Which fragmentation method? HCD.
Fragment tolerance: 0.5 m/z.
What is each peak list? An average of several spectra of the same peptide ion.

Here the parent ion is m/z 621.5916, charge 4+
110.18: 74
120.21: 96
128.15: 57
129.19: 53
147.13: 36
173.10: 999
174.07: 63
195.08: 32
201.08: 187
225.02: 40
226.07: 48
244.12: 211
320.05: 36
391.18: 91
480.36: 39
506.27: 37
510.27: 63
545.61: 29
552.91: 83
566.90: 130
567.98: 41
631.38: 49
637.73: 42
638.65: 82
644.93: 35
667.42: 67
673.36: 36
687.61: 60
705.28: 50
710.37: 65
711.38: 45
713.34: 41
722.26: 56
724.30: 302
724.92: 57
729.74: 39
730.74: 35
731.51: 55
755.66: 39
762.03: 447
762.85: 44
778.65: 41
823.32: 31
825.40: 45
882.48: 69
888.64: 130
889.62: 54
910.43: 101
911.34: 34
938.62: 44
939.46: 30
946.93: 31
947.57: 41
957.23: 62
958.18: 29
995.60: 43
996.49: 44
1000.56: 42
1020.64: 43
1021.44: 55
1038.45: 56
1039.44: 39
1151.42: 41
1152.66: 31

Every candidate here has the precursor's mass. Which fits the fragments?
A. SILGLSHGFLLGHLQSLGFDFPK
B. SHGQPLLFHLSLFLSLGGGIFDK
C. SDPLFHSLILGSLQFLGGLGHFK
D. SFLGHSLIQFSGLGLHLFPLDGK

Which one? A, SILGLSHGFLLGHLQSLGFDFPK.

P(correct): 99%
Fragment assignments:
imm. F	120.21
y1	147.13
a2	173.10
b2	201.08
y2-18	226.07
y2	244.12
y3	391.18
y4	506.27
y17(3+)	638.65
y11(2+)	644.93
y12(2+)	673.36
y6	710.37
y20(3+)	724.30
y21(3+)	762.03
y7	823.32
y16(2+)	888.64
y8	910.43
y8 13C	911.34
y18(2+)	1000.56
y9-17	1021.44
y9	1038.45
y9 13C	1039.44